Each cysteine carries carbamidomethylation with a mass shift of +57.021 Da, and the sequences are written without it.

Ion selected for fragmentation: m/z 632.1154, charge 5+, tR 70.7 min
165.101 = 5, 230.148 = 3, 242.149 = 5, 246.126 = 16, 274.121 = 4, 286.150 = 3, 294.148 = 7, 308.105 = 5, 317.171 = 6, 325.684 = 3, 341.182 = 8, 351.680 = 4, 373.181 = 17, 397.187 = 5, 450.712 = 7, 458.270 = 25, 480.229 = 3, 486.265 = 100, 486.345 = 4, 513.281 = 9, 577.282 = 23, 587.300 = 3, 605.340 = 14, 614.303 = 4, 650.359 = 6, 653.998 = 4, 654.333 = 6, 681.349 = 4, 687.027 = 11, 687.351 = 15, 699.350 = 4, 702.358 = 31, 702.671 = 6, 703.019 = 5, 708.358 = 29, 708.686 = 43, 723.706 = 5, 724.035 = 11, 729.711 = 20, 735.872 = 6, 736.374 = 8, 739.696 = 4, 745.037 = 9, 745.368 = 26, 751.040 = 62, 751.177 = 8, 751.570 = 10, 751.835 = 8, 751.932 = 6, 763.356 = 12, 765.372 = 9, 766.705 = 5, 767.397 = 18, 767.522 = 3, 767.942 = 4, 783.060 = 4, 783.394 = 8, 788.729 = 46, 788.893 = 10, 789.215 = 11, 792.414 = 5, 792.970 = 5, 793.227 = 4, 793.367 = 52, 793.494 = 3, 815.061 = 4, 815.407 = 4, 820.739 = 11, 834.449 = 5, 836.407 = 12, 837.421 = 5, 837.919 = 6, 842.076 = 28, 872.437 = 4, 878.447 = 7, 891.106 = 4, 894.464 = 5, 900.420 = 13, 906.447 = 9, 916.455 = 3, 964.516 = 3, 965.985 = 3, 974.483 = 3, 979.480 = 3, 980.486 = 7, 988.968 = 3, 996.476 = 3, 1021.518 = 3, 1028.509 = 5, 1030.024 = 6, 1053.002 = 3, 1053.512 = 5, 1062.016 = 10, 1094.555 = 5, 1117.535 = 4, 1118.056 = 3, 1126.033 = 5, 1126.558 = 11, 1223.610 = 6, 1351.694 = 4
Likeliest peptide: RESIFCIQYNVRAFMNVKHWPWM[Oxidation]K
Certainty: very high
Modifications: oxidation on M23; Molecular formula: C145H214N40O34S3; Monoisotopic mass: 3155.5408 Da; Precursor error: -0.1 ppm; Bonds covered: 14 of 23; Measured neutral mass: 3155.541 Da; Order taken from the database: R1-E2, N10-V17, M23-K24
What each peak is: 230.148 -> y2-CH4SO, 242.149 -> IQ internal, 246.126 -> CI-CO internal, 274.121 -> CI internal, 286.150 -> b2, 294.148 -> y2, 308.105 -> FC internal, 317.171 -> b5++, 373.181 -> b3, 397.187 -> b6++, 450.712 -> y6++, 458.270 -> a4, 480.229 -> y3, 486.265 -> b4, 513.281 -> y4-CH4SO, 577.282 -> y4, 653.998 -> y15+++, 654.333 -> y15+++ iso1, 708.358 -> y16+++, 708.686 -> y16+++ iso1, 751.040 -> y17+++, 763.356 -> y5, 765.372 -> a6, 788.729 -> y18+++, 793.367 -> b6, 842.076 -> y19+++, 891.106 -> y20+++, 900.420 -> y6, 906.447 -> b7, 964.516 -> y7-CH4SO, 980.486 -> y15++, 1028.509 -> y7, 1030.024 -> y16-CH4SO++, 1053.512 -> y16-NH3++, 1062.016 -> y16++, 1117.535 -> y17-NH3++

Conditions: Species sampled: Mus musculus. The study asks whether the muscle-specific E3 ubiquitin ligase MuRF1 is required for muscle wasting caused by pancreatic cancer. Wild-type and MuRF1 knockout mice received orthotopic KPC pancreatic tumor cells or saline (sham), and tibialis anterior muscles were collected over tumor progression. This dataset covers the ubiquitinome, measured on pooled muscle samples per group. The proteins underwent trypsin digestion. Note that the data were acquired on Orbitrap Fusion Lumos with HCD fragmentation.